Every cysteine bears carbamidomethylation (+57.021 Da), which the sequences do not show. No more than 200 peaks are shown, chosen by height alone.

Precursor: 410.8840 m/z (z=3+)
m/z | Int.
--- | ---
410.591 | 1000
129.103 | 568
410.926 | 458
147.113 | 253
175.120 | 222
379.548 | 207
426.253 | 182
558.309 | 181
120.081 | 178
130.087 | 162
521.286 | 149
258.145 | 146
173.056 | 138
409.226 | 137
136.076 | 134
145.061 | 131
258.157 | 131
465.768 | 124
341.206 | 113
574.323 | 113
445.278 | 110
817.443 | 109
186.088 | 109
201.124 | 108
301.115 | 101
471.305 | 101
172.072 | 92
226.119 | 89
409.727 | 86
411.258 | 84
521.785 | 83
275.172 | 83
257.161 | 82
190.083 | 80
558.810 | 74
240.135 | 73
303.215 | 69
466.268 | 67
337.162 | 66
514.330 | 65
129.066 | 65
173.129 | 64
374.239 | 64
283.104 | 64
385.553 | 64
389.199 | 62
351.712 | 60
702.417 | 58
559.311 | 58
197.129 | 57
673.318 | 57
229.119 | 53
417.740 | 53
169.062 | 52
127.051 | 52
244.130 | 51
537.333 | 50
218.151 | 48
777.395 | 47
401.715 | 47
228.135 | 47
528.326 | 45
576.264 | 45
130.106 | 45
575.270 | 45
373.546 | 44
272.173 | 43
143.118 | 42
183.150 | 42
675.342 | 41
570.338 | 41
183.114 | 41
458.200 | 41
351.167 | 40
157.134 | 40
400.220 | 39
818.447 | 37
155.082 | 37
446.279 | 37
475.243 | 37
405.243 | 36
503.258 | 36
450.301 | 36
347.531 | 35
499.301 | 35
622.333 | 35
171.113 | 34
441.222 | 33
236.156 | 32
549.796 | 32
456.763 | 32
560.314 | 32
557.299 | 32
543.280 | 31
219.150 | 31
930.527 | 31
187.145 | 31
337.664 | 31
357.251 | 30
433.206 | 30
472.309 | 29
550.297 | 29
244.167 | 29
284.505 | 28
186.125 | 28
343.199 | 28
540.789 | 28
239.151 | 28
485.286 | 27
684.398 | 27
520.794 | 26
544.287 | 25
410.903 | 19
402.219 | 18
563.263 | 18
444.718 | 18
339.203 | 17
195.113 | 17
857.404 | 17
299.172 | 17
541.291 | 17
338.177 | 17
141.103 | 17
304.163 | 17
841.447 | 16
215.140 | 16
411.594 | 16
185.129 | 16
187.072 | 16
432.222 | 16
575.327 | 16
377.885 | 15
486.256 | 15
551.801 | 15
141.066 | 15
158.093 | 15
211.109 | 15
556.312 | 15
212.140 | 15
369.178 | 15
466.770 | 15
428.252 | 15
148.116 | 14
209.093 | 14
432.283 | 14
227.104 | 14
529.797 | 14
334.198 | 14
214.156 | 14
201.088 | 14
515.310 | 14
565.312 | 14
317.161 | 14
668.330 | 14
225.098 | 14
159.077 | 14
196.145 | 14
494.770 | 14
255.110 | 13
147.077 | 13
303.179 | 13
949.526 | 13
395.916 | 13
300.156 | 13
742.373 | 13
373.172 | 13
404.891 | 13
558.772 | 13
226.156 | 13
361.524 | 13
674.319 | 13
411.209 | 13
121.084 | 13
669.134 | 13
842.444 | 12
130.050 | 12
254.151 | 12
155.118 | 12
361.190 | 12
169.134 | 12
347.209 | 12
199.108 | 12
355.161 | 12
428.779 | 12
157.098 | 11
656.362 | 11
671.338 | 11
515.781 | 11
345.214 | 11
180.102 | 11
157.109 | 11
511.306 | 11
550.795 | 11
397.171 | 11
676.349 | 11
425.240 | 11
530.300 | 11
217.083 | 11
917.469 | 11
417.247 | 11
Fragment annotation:
- 129.103: y1-H2O
- 130.087: y1-NH3
- 130.106: y1-H2O isotope
- 145.061: a2
- 147.113: y1
- 148.116: y1 isotope
- 173.056: b2
- 257.161: y2-H2O
- 258.145: y2-NH3
- 275.172: y2
- 283.104: b3-H2O
- 299.172: int GQI
- 300.156: int EAV
- 301.115: b3
- 343.199: y6-NH3++
- 351.712: y6++
- 355.161: int DKE-H2O
- 373.172: int DKE
- 374.239: y3
- 397.171: b4-NH3
- 400.220: y7-H2O++
- 409.226: y7++
- 409.727: y7++ isotope
- 428.252: y4-NH3
- 445.278: y4
- 446.279: y4 isotope
- 456.763: y8-H2O++
- 465.768: y8++
- 466.268: y8++ isotope
- 466.770: y8++ 2nd isotope
- 486.256: int IDKE
- 520.794: y9-H2O++
- 521.286: y9-NH3++
- 521.785: y9-NH3++ isotope
- 529.797: y9++
- 530.300: y9++ isotope
- 549.796: y10-NH3++
- 550.297: y10-NH3++ isotope
- 550.795: y10-NH3++ 2nd isotope
- 556.312: y5-H2O
- 557.299: y5-NH3
- 558.309: y10++
- 558.810: y10++ isotope
- 559.311: y10++ 2nd isotope
- 574.323: y5
- 575.327: y5 isotope
- 702.417: y6
- 817.443: y7
- 818.447: y7 isotope
- 857.404: b8
- 930.527: y8
Possible identities: {"N[Deamidated]GQIDKEAVQK": "99%"}
PTMs: deamidation on N1
Formula: C51H87N15O20
Calculated mass: 1229.6252 Da
Mass error: +4.0 ppm
Share of listed intensity explained: 36%
Bonds covered: 10 of 10
Species: Homo sapiens
Order not fixed by the main ion series: none

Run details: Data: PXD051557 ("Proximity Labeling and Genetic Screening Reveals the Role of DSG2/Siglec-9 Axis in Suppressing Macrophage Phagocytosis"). The sample material stems from Homo sapiens. The study seeks cell-surface ligands of the immunosuppressive receptor Siglec-9 on A375 melanoma cells by APEX2 proximity labeling with a dimeric Siglec-9–APEX2–Fc bait, compared with a sialic acid-binding-deficient mutant bait, followed by streptavidin enrichment and label-free proteomics. Hits were cross-checked with CRISPR knockout screening, identifying DSG2 as a key ligand. Recorded for this sample: strain: A375 melanoma cell line; material: cells; extract: streptavidin enrichment of biotinylated proteins. Protease: trypsin. MS instrument: Q Exactive | fragmentation: HCD.